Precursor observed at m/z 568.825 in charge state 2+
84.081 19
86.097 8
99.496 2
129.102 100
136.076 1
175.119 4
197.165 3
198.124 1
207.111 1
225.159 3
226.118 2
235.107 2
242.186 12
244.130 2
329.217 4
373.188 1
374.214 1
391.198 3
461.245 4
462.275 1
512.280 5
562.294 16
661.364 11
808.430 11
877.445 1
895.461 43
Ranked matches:
  IKSFVTSGAAR	99%
Formula: C50H85N15O15
Calculated mass: 1135.6350 Da
Bond coverage: 8 of 10
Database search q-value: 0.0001
Stretches of unproven order: G8-A10
Annotated peaks: 84.081 imm. K-NH3, 86.097 imm. L/I, 175.119 y(1), 207.111 int. SF-CO, 225.159 b(2)-NH3, 235.107 int. SF, 242.186 b(2), 329.217 b(3), 374.214 y(4), 461.245 y(5), 512.280 y(10)++, 562.294 y(6), 661.364 y(7), 808.430 y(8), 877.445 y(9)-H2O, 895.461 y(9)

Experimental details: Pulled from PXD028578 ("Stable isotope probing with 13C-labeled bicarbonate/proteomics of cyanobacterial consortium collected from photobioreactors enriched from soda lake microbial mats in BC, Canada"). Experimental condition: organism: cyanobacterial consortium (Candidatus Phormidium alkaliphilum with heterotrophic bacteria); material: cell pellet; treatment: 13C-bicarbonate (2% 13C); setting: stirred photobioreactor, 16:8 h light:dark. The sample was digested using trypsin. The instrument was Q Exactive, and the fragmentation method was HCD.